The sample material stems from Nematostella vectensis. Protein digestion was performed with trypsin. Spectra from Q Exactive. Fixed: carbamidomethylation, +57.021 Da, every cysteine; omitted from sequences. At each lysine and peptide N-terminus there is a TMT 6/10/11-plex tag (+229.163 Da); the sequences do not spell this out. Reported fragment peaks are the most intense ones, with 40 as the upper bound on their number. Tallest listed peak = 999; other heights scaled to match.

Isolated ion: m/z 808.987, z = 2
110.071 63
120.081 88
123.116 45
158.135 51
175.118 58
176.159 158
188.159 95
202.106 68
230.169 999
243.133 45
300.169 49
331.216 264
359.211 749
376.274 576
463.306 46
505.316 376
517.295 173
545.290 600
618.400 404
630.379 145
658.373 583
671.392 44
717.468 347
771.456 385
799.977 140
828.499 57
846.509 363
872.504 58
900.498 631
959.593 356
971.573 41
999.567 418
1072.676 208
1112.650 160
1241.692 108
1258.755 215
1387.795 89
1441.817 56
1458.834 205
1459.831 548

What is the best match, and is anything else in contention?
EWLLEVIEK, almost certain

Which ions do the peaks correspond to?
376.274 → y1
505.316 → y2
618.400 → y3
717.468 → y4
846.509 → y5
959.593 → y6
1072.676 → y7
1258.755 → y8
359.211 → b1
545.290 → b2
658.373 → b3
771.456 → b4
900.498 → b5
999.567 → b6
1112.650 → b7
1241.692 → b8
828.499 → y5-H2O
331.216 → a1
517.295 → a2
630.379 → a3
872.504 → a5
971.573 → a6
799.977 → parent-H2O 2+
243.133 → int LE
300.169 → int WL
230.169 → whole tag

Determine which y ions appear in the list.
y1, y2, y3, y4, y5, y6, y7 and y8.

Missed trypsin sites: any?
Missed cleavages: none.

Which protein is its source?
mRNA-capping enzyme (NEMVEDRAFT_v1g243494, A7S832), residues 546 to 554.

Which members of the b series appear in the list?
b1, b2, b3, b4, b5, b6, b7 and b8.